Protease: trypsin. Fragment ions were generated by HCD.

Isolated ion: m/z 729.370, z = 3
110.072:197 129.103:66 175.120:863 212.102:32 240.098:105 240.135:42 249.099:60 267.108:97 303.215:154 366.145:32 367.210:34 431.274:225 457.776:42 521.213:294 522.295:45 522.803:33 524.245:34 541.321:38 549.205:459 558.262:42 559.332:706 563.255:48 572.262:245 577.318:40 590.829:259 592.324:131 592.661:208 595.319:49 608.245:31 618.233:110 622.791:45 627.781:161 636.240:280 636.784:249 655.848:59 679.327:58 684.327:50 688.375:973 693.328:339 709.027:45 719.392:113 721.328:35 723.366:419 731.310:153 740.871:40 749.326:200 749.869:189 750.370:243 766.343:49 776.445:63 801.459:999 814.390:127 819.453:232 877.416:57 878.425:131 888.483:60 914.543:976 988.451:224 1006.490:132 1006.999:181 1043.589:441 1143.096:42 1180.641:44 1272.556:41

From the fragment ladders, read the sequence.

The neutral mass of the precursor (m/z 729.370, 3+) is 2185.088 Da.

y series read C-terminus first; origin at water plus a proton (19.018):
y1 175.120: +156.102 = R
y2 303.215: +128.095 = K
y3 431.274: +128.059 = Q
y4 559.332: +128.058 = Q
y5 688.375: +129.043 = E
y6 801.459: +113.084 = L/I
y7 914.543: +113.084 = L/I
y8 1043.589: +129.046 = E
y9 1180.641: +137.052 = H
Remainder from the last y ion to MH+: 1005.45 = an unassigned stretch

b ions read from the N-terminal end; the starting point is a proton (1.007):
b? 240.098: +239.091 = an unassigned stretch
b? 549.205: +309.107 = an unassigned stretch
b? 636.240: +87.035 = S
b? 749.326: +113.086 = L/I
b? 877.416: +128.090 = K
b? 1272.556: +395.140 = an unassigned stretch

From b 877.416, y 1180.641 and the neutral mass: 129.05 = E

What the steps support is [239.091][309.107]SLKEHELLEQQKR; they leave the rest open. Leu and Ile weigh the same, so both are written L.

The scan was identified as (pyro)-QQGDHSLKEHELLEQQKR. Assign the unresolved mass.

(pyro)-QQ accounts for the 239.091 gap (calc. 239.091).
GDH accounts for the 309.107 gap (calc. 309.107).
Calculated mass 2185.088 Da; observed 2185.088 Da.

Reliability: 99%
Labelled peaks:
175.120  y1
303.215  y2
431.274  y3
559.332  y4
688.375  y5
801.459  y6
914.543  y7
457.776  y7++
1043.589  y8
522.295  y8++
1180.641  y9
590.829  y9++
719.392  y11++
819.453  y13++
240.098  b2
549.205  b5
636.240  b6
749.326  b7
877.416  b8
572.262  b10++
1272.556  b11
636.784  b11++
693.328  b12++
749.869  b13++
814.390  b14++
878.425  b15++
1006.490  b17++
541.321  y4-H2O
618.233  b6-H2O
731.310  b7-H2O
988.451  b9-H2O
563.255  b10-H2O++
627.781  b11-H2O++
684.327  b12-H2O++
740.871  b13-H2O++
212.102  a2
521.213  a5
608.245  a6
721.328  a7
723.366  p-H2O+++
249.099  EH-H2O internal
267.108  EH internal
524.245  KEHE internal
110.072  immonium H
750.370  b13++ isotope
1006.999  b17++ isotope